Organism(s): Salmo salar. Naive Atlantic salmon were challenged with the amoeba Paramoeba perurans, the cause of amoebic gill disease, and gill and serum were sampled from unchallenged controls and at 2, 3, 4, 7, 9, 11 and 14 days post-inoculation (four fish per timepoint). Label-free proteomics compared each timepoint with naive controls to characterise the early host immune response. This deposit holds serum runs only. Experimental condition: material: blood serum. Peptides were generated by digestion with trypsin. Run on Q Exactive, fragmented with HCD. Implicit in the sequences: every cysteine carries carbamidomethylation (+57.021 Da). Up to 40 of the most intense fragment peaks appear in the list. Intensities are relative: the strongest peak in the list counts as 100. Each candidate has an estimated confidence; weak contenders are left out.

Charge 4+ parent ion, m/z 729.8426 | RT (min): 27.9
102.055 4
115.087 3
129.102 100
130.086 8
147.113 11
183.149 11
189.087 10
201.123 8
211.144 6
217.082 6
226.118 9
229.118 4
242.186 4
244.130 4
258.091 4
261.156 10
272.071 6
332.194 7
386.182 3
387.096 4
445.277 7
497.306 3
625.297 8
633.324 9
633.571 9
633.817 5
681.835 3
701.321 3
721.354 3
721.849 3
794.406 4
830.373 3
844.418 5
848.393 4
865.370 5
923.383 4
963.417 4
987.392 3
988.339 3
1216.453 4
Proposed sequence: CQ[Ammonia-loss]DPCKDTVEIKPITGKDCQDIANK (prob. 75%) or other (prob. 25%)
Neutral mass: 2915.341 Da
Fragment matches:
102.055 4 imm. E
115.087 3 ?
129.102 100 y1-H2O+
130.086 8 y1-NH3+
147.113 11 y1+
183.149 11 ?
189.087 10 ?
201.123 8 ?
211.144 6 ?
217.082 6 ?
226.118 9 ?
229.118 4 ?
242.186 4 ?
244.130 4 y2-NH3+
258.091 4 ?
261.156 10 y2+
272.071 6 b2+
332.194 7 y3+
386.182 3 internal PCK
387.096 4 b3+
445.277 7 y4+
497.306 3 internal PITGK
625.297 8 y11++
633.324 9 y22++++
633.571 9 y22++++ iso1
633.817 5 y22++++ iso2
681.835 3 y12++
701.321 3 ?
721.354 3 y13-H2O++
721.849 3 y13-NH3++
794.406 4 y14++
830.373 3 y7-H2O+
844.418 5 ?
848.393 4 y7+
865.370 5 ?
923.383 4 ?
963.417 4 y8+
987.392 3 ?
988.339 3 b8+
1216.453 4 b10+